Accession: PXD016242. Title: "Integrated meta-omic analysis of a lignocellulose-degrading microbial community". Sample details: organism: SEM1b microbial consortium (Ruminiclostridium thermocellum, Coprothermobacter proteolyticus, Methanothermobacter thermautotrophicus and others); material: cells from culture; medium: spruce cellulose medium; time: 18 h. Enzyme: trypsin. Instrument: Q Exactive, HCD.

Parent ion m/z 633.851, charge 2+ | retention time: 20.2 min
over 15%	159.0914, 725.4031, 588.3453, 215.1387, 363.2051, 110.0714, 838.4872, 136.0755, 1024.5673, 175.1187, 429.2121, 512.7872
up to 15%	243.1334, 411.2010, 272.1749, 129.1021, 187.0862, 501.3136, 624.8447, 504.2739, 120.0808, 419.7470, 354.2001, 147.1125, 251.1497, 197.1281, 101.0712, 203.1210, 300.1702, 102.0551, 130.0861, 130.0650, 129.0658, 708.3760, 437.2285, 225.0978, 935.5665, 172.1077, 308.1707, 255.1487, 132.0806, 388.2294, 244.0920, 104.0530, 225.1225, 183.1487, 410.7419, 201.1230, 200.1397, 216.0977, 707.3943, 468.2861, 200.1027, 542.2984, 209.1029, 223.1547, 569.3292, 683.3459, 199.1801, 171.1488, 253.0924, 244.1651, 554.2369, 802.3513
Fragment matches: 175.1187 -> y1; 388.2294 -> y3; 501.3136 -> y4; 588.3453 -> y5; 725.4031 -> y6; 363.2051 -> y6^2; 838.4872 -> y7; 419.7470 -> y7^2; 1024.5673 -> y8; 512.7872 -> y8^2; 569.3292 -> y9^2; 243.1334 -> b2; 429.2121 -> b3; 542.2984 -> b4; 707.3943 -> y6-H2O; 708.3760 -> y6-NH3; 354.2001 -> y6-H2O^2; 410.7419 -> y7-H2O^2; 504.2739 -> y8-NH3^2; 225.1225 -> b2-H2O; 411.2010 -> b3-H2O; 102.0551 -> a1; 215.1387 -> a2; 624.8447 -> p-H2O^2; 201.1230 -> internal SL; 223.1547 -> internal LH-CO; 225.0978 -> internal HS; 251.1497 -> internal LH; 272.1749 -> internal IW-CO; 300.1702 -> internal IW; 437.2285 -> internal WLH; 110.0714 -> immonium H; 159.0914 -> immonium W
Possible peptides:
- EIWLHSLNVR | 99%
Modified residues: none
Molecular formula: C58H91N17O15
Theoretical neutral mass: 1265.6881 Da
Cleavages seen: 8 of 9
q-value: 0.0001
Observed mass: 1265.687 Da
Residues whose order the peaks leave open: N8-V9